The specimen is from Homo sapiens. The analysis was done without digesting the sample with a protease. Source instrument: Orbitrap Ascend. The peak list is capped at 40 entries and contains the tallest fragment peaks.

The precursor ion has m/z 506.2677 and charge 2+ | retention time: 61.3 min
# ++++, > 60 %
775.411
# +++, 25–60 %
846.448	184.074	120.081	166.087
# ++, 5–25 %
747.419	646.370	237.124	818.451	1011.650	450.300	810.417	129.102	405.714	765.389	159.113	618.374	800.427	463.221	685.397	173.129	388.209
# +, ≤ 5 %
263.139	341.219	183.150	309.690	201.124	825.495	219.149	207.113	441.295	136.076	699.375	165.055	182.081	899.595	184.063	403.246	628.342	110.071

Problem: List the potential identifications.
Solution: FVRSGVEAF
Match confidence: almost certain, 99%

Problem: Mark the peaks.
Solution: 120.081 Imm-F, 166.087 y1, 219.149 a2, 237.124 y2, 388.209 b7^2, 403.246 b3, 618.374 a6, 646.370 b6, 747.419 a7, 765.389 y7, 775.411 b7, 818.451 a8, 846.448 b8

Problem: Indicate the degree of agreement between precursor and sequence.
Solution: Since the calculated m/z is 506.2665, the error works out to +2.3 ppm.

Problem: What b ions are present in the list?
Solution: b3, b6, b7 and b8.

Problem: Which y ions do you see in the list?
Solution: y1, y2 and y7.